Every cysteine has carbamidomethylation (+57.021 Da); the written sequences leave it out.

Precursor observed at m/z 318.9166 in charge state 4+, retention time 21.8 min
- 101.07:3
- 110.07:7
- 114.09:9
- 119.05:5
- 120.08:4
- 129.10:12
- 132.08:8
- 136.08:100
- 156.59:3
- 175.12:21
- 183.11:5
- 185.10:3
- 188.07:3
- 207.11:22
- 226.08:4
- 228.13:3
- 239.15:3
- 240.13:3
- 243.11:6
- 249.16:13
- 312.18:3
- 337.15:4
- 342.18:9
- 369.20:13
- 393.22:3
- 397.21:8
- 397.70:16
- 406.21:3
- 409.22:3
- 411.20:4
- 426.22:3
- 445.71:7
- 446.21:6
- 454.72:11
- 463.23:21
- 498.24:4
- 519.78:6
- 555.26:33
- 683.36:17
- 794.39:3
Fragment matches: {"Q immonium": 101.07, "H immonium": 110.07, "Y immonium": 136.08, "y2^2": 156.59, "y1": 175.12, "y3^2": 185.10, "a2": 207.11, "LN internal": 228.13, "NQ internal": 243.11, "y2": 312.18, "y6^2": 342.18, "y3": 369.20, "y7-18^2": 397.21, "y7-17^2": 397.70, "y7^2": 406.21, "y8-17^2": 454.72, "y8^2": 463.23, "y4": 498.24, "y9^2": 519.78, "y5": 555.26, "y6": 683.36, "y7-17": 794.39}
Sequence: AYLNQKGEGHR
Confidence in the match: 0.99
Error: +0.2 ppm
Measured neutral mass: 1271.637 Da
Order taken from the database: A1-Y2

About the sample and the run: The origin of the sample is Homo sapiens. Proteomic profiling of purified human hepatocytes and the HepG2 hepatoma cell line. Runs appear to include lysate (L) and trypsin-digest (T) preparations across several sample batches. The sample was digested using trypsin. Peptide fragmentation: HCD.